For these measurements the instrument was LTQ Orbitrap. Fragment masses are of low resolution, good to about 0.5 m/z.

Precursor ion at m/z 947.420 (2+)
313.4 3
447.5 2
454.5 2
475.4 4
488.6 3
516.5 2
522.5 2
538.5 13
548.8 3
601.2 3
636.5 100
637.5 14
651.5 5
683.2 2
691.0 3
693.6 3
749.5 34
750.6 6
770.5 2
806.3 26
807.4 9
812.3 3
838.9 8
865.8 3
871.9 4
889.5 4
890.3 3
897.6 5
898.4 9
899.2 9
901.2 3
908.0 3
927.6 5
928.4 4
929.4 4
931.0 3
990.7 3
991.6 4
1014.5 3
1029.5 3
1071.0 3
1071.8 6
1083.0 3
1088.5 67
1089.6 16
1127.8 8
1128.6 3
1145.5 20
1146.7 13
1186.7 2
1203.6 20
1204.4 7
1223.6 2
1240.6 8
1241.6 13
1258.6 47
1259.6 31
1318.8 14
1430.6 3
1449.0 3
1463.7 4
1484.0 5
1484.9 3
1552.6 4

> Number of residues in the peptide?
16 residues.

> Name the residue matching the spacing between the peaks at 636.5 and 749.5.
The residue mass of leucine or isoleucine (L/I) is 113.1, which matches the gap of 113.0.

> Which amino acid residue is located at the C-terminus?
K, lysine.

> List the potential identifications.
AFLDEDDPNQLPQS[Phospho]PK - secure

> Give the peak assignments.
636.5 -> y5, 749.5 -> y6, 991.6 -> y8, 1088.5 -> y9, 1203.6 -> y10, 1318.8 -> y11, 806.3 -> b7, 1145.5 -> b10, 1258.6 -> b11, 538.5 -> y5-H3PO4, 651.5 -> y6-H3PO4, 990.7 -> y9-H3PO4, 1430.6 -> y12-NH3, 1240.6 -> b11-H2O, 1241.6 -> b11-NH3, 1552.6 -> b14-H3PO4, 898.4 -> precursor-H3PO4++, 637.5 -> y5 13C, 750.6 -> y6 13C, 807.4 -> b7 13C, 1089.6 -> y9 13C, 1146.7 -> b10 13C, 1204.4 -> y10 13C, 1259.6 -> b11 13C

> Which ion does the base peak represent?
m/z 636.5 represents y5, namely the last 5 residues (PQSPK), charge 1+.